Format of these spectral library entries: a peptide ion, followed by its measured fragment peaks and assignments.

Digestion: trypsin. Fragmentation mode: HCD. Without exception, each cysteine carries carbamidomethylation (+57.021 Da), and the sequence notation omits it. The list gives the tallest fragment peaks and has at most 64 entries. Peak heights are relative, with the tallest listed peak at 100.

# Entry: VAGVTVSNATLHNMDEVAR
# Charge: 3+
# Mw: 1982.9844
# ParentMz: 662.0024
idx	m/z (Th)	Int.	label
1	1457.677	28	y13
2	1370.646	11	y12
3	1256.603	14	y11
4	1194.596	13
5	1185.565	35	y10
6	1084.519	32	y9
7	1081.534	11
8	1080.554	7
9	1017.535	8
10	971.435	74	y8
11	942.964	22	y18 2+
12	934.454	7	y18-NH3 2+
13	932.468	7
14	918.470	15
15	911.518	8
16	907.446	48	y17 2+
17	898.937	13	y17-NH3 2+
18	891.451	9
19	878.935	7	y16 2+
20	878.495	10
21	877.493	8
22	854.472	7
23	834.377	45	y7
24	829.401	100	y15 2+
25	820.892	14	y15-NH3 2+
26	820.396	7	b16 2+
27	817.441	6
28	805.387	23
29	778.877	38	y14 2+
30	741.386	9
31	729.343	74	y13 2+
32	720.336	17	y6
33	685.828	15	y12 2+
34	653.336	12
35	639.804	9
36	628.806	9	y11 2+
37	605.271	7
38	602.350	7
39	593.288	7	y10 2+
40	589.293	7	y5
41	490.244	19
42	486.222	12	y8 2+
43	474.267	20	y4
44	410.240	12	b5-H2O
45	407.156	18
46	345.224	8	y3
47	339.203	7
48	329.182	7	internal AGVT
49	327.203	8	b4
50	311.171	12
51	299.208	39	a4
52	258.145	12	internal GVT
53	246.156	6	y2
54	244.093	13
55	240.134	9	internal GVT-H2O
56	228.134	66	b3
57	202.082	6	internal SN
58	201.123	13	internal VT
59	199.144	7
60	178.317	22
61	175.119	13	y1
62	173.128	16	internal VT-CO
63	171.149	9
64	171.113	43	b2
How sure: 99%

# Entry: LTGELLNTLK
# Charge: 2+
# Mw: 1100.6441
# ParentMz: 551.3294
idx	m/z (Th)	Int.	label
1	998.551	8
2	988.567	44	y9
3	977.495	11
4	925.456	28
5	904.387	14
6	903.384	13
7	897.461	8
8	887.520	100	y8
9	870.515	7
10	869.509	6	y8-H2O
11	864.411	42
12	861.457	7
13	830.498	11	y7
14	812.372	43
15	810.390	10
16	807.390	12
17	756.316	25
18	748.373	10
19	727.410	36
20	701.456	25	y6
21	660.321	35
22	641.290	29
23	624.788	8
24	614.326	69
25	603.300	9
26	590.285	12
27	589.783	7
28	588.372	24	y5
29	554.257	11
30	540.260	10
31	520.256	8
32	519.754	7
33	516.268	8
34	499.299	39
35	475.288	16	y4
36	467.225	9
37	449.128	10
38	427.176	9
39	405.699	8
40	401.203	7	b4
41	385.256	8
42	361.245	7	y3
43	322.188	6
44	289.097	15
45	288.119	6	internal TGE
46	272.172	24
47	263.103	7
48	255.145	12
49	254.150	8	b3-H2O
50	246.127	7
51	239.114	6
52	227.175	9
53	215.139	27	b2
54	199.180	31
55	187.144	44	a2
56	178.065	8
57	175.119	20
58	169.134	7
59	159.076	6
60	152.107	7
61	142.123	13
62	136.076	7
63	133.043	12
64	120.081	61
How sure: 99%

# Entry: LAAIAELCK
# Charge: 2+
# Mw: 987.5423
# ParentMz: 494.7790
idx	m/z (Th)	Int.	label
1	875.462	37	y8
2	804.427	35	y7
3	778.408	11
4	778.352	46
5	776.404	38
6	769.839	7
7	749.842	14
8	735.844	11
9	733.390	14	y6
10	685.460	9
11	682.327	10
12	677.336	38
13	676.308	51
14	667.794	7
15	662.310	13
16	658.648	27
17	643.279	32
18	634.969	13
19	625.638	14
20	620.308	41	y5
21	611.326	8
22	607.778	53
23	597.275	65
24	593.781	24
25	587.943	100
26	585.765	8
27	582.268	10
28	581.940	10
29	574.273	10
30	572.376	29
31	572.260	10
32	571.768	6
33	560.275	9
34	551.589	14
35	549.269	6	y4
36	521.736	15
37	519.238	40
38	501.339	17
39	451.208	14
40	441.876	8
41	441.209	19
42	430.302	10
43	420.227	10	y3
44	417.220	7
45	400.194	8
46	317.218	15
47	313.187	8
48	310.661	10	y5 2+
49	307.143	15	y2
50	256.165	18	b3
51	242.150	7
52	233.165	9
53	231.097	16
54	213.160	25
55	207.124	12
56	185.165	29
57	185.128	37	b2
58	178.318	9
59	157.133	34	a2
60	147.113	23	y1
61	130.086	20	y1-NH3
62	129.102	22	y1-H2O
63	120.081	23
64	110.071	59
How sure: 99%